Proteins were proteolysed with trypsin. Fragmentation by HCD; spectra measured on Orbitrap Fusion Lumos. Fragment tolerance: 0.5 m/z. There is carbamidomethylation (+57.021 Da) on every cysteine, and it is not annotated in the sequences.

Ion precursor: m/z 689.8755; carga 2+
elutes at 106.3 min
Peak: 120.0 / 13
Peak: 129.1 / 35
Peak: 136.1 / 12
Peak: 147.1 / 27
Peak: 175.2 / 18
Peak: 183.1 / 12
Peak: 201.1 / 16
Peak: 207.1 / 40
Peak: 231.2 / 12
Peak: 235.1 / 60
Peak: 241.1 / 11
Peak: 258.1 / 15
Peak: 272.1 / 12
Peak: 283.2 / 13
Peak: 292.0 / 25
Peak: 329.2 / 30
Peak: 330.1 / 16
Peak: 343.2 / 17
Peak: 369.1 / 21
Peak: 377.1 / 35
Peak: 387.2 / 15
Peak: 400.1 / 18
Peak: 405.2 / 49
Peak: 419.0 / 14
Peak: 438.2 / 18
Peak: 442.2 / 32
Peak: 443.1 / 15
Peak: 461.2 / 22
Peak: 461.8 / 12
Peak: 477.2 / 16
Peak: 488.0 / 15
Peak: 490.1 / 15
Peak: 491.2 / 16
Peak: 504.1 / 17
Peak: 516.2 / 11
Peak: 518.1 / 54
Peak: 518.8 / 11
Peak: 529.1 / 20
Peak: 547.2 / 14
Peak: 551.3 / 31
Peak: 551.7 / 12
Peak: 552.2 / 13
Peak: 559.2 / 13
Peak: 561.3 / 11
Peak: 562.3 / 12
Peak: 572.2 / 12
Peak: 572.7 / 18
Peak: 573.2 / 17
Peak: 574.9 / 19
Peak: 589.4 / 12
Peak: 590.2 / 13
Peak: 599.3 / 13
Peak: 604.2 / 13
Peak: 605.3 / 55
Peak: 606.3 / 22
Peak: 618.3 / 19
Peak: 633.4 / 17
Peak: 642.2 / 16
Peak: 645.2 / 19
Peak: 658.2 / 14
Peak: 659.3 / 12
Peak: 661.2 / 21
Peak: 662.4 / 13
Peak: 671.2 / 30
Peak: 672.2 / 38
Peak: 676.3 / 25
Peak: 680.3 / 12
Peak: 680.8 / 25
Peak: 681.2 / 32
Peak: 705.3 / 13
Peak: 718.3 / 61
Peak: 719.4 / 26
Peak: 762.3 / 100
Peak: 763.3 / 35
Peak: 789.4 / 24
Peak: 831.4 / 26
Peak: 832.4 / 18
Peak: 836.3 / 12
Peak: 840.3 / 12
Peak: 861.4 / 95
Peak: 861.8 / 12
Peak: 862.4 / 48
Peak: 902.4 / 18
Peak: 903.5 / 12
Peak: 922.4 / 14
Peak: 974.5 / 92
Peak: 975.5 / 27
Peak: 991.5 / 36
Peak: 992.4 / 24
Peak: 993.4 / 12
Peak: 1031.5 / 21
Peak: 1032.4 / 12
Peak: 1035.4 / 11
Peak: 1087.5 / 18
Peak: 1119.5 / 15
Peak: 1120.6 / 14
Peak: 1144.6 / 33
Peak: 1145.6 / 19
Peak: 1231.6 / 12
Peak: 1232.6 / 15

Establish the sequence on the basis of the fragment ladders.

With m/z 689.8755 and charge 2+, the precursor has a neutral mass of 1377.736 Da.

y ladder as read from the C-terminus, with water plus a proton (19.018) as the base:
y1 147.1: +128.1 = K/Q
y3 343.2: +196.1 = a gap (could be P + V, in either order)
y4 400.1: +56.9 = G
y5 547.2: +147.1 = F
y6 618.3: +71.1 = A
y7 705.3: +87.0 = S
y8 762.3: +57.0 = G
y9 861.4: +99.1 = V
y10 974.5: +113.1 = L/I
y11 1087.5: +113.0 = L/I
y12 1144.6: +57.1 = G
y13 1231.6: +87.0 = S
From the final y ion to the full peptide (MH+): 147.1 = perhaps F, or M(+15.99)

For the b series, read from the N-terminus and start from a proton (1.007):
b2 235.1: +234.1 = a gap (could be A + Y, or F + S, or H + P, or M(+15.99) + S, in either order)
b3 292.0: +56.9 = G
b4 405.2: +113.2 = L/I
b5 518.1: +112.9 = L/I
b ion 1232.6: +714.5 = residues not identified by this step
Beyond the last b ion, up to the whole peptide (MH+, less water): 128.1 = K/Q

Combined: [147.1 Da]SGLLVGSAFG[196.1 Da](K/Q). These steps give only the mass of each gap. L stands for leucine or isoleucine, which have the same mass.

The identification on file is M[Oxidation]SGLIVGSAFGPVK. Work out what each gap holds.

M[Oxidation] weighs 147.035, for the gap of 147.1.
PV weighs 196.121, for the gap of 196.1.
Whole peptide: calculated 1377.733 Da, measured 1377.736.

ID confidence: confident
Annotated peaks:
| m/z | ion |
|---|---|
| 762.3 | y8+ |
| 861.4 | y9+ |
| 974.5 | y10+ |
| 235.1 | b2+ |
| 518.1 | b5+ |
| 405.2 | b4+ |
| 207.1 | a2+ |
| 377.1 | a4+ |
| 129.1 | y1-H2O+ |
| 763.3 | y8+ iso1 |
| 1144.6 | y12+ |
| 681.2 | precursor-H2O++ |
| 147.1 | y1+ |
| 975.5 | y10+ iso1 |
| 292.0 | b3+ |
| 618.3 | y6+ |
| 1145.6 | y12+ iso1 |
| 400.1 | y4+ |
| 1087.5 | y11+ |
| 343.2 | y3+ |
| 1232.6 | b13+ |
| 490.1 | a5+ |
| 387.2 | b4-H2O+ |
| 547.2 | y5+ |
| 705.3 | y7+ |
| 599.3 | b6-H2O+ |
| 1231.6 | y13+ |